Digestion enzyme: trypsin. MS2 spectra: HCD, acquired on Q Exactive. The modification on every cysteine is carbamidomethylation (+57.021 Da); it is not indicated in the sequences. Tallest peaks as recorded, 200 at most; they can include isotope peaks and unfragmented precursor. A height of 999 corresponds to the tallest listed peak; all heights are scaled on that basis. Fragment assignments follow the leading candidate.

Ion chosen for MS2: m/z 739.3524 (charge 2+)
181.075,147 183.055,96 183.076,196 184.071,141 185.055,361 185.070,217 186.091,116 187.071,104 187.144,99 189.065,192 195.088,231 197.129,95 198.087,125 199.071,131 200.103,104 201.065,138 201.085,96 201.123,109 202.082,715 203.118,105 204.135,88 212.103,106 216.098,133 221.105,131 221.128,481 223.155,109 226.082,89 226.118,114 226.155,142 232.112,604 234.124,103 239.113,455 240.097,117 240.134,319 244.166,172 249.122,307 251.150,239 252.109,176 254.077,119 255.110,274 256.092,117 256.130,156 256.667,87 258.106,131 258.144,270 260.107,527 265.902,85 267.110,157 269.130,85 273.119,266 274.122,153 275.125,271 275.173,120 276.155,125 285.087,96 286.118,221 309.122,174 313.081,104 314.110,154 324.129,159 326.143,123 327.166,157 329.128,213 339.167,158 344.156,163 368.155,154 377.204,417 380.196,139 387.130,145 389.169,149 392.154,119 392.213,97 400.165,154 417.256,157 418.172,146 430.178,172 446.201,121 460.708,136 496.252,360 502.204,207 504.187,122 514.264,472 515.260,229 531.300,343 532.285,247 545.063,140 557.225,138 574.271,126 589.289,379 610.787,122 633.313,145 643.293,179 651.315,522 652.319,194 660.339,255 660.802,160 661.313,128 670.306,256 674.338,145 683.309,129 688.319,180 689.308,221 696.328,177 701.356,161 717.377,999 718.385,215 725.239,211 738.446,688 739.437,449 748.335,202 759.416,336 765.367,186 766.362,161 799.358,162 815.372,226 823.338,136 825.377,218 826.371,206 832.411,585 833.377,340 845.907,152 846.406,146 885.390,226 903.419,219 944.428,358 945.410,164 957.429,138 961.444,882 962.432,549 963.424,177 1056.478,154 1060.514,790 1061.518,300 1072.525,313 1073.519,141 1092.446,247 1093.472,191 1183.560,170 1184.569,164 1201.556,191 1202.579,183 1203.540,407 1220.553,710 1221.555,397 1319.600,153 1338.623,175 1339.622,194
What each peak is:
y3 +NRK	417.26
y4 +N	531.30
y5 +W	717.38
y6 +D	832.41
y7 +E	961.44
y8 +V	1060.51
y9 +C	1220.55
y9^2+	610.79
y10 +V	1319.60
b3 +ASV	258.14
b4 +C	418.17
y4-NH3	514.26
y6-NH3	815.37
y7-NH3	944.43
y9-NH3	1203.54
y10-H2O^2+	651.32
b3-H2O	240.13
b4-H2O	400.17
y5 M+1	718.39
y8 M+1	1061.52
y9 M+1	1221.56
Sequence: ASVCVEDWNNRK
Chance of being right: 0.99
Runners-up: none
Mods: only the fixed ones; Theoretical neutral mass: 1476.6780 Da; Precursor error: +8.3 ppm; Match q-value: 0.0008; Residues the ladder does not order: A1-S2, N10-K12